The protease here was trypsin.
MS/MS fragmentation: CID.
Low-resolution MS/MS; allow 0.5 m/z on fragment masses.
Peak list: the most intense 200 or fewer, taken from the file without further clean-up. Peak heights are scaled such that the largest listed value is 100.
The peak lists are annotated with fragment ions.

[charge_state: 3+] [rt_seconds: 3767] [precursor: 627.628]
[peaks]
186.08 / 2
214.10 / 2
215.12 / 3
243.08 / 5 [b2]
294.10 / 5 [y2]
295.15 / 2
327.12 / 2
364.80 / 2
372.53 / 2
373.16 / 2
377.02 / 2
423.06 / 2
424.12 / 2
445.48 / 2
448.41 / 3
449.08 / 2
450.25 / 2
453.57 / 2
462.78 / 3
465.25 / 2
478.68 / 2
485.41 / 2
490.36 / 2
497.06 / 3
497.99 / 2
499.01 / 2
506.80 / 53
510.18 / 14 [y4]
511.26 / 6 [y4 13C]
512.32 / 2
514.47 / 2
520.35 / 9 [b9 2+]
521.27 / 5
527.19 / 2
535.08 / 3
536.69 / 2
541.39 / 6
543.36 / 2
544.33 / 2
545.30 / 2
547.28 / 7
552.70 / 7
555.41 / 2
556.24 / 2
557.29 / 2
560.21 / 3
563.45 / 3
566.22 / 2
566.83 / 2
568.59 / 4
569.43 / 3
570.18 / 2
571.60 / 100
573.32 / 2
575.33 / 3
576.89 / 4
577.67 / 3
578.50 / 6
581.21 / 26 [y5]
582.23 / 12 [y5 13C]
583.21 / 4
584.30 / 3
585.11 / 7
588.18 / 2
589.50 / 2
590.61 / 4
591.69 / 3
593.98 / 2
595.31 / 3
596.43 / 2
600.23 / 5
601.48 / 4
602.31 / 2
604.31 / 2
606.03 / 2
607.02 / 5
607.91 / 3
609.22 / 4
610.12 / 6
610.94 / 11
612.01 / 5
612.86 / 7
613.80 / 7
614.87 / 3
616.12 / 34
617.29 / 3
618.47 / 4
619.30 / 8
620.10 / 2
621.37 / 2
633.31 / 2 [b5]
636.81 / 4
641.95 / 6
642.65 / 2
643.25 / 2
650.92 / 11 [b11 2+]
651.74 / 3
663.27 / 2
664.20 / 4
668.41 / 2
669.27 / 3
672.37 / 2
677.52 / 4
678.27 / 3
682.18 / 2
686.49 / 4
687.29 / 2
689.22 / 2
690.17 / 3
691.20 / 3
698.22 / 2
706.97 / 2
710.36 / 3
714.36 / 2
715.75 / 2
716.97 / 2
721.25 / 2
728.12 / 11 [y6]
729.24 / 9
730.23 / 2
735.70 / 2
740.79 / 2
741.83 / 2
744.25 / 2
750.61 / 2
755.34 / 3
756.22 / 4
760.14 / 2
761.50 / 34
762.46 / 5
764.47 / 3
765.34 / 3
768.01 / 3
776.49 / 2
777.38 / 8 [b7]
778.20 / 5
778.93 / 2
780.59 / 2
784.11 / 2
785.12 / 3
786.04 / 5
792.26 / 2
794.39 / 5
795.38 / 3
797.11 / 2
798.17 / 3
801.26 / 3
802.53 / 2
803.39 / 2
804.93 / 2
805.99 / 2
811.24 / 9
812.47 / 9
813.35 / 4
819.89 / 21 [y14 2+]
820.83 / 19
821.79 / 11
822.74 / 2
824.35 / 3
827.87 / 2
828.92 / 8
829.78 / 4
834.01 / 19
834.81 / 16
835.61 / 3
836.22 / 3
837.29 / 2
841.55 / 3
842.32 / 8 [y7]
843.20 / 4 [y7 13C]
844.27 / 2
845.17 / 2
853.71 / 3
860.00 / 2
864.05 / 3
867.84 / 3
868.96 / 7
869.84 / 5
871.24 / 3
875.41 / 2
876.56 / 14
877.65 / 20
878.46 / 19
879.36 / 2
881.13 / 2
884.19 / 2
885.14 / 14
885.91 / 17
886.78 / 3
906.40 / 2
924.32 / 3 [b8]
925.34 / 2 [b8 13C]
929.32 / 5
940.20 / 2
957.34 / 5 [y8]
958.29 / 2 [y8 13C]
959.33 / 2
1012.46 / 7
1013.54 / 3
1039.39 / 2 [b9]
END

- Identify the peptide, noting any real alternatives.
  IEKDFGSFDNFASEFK, probability 99%